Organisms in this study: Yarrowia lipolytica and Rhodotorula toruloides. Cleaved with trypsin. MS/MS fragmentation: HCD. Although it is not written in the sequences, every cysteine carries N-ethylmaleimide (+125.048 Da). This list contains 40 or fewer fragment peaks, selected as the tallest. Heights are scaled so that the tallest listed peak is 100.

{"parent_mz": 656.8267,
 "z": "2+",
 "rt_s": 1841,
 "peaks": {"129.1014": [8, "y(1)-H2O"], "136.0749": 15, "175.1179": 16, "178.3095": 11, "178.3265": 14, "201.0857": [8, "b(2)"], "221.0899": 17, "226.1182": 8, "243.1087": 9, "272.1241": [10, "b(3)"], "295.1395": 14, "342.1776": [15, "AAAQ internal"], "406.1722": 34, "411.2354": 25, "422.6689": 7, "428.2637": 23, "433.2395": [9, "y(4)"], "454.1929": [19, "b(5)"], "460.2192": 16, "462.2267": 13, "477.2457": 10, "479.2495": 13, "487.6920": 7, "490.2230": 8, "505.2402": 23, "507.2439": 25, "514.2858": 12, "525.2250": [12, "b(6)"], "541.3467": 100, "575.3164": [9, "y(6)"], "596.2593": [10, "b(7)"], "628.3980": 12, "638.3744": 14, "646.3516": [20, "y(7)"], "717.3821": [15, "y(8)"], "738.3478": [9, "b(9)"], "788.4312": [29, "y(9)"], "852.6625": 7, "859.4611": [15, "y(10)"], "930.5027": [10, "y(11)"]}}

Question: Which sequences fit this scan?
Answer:
1. EAAE[-18.0106]AAAAAAAAQSK	90%